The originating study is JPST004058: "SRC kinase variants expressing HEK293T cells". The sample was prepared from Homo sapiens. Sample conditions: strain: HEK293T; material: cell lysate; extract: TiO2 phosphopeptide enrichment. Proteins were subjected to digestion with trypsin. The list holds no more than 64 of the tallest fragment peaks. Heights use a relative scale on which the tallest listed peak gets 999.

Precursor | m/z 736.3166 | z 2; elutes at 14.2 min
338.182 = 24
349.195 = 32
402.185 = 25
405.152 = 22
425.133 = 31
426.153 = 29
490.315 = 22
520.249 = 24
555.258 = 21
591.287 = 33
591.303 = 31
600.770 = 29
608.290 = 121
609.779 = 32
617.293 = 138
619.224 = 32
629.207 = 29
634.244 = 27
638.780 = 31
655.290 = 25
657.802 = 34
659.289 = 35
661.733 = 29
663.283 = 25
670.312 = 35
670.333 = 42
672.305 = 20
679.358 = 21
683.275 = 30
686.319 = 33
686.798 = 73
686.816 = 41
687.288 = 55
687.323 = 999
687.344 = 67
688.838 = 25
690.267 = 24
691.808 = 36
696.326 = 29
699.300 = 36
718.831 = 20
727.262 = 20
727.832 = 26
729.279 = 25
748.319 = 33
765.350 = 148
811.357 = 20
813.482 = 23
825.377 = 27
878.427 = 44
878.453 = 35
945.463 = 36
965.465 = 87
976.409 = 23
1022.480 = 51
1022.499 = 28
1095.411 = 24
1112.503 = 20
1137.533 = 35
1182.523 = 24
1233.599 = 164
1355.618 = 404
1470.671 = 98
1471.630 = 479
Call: AS[Phospho]PNGSISSAGNSSR
Probability correct: 0.99
Modifications: phosphorylation on S2; Theoretical neutral mass: 1470.6100 Da; Matched intensity: 44%; Protein match: BTB/POZ domain-containing protein 10 (BTBD10, Q9BSF8); Observed mass: 1470.619 Da; Stretches of unproven order: A1-S2, P3-N4, G11-R15
Peak assignments: 687.32 precursor-H3PO4++; 1233.60 y13; 765.35 y8; 617.29 y13++; 608.29 y13-H2O++; 965.47 y10; 1022.48 y11; 878.43 y9; 591.29 y6; 748.32 y8-NH3; 696.33 b8-H3PO4; 520.25 y5; 1112.50 b13-H3PO4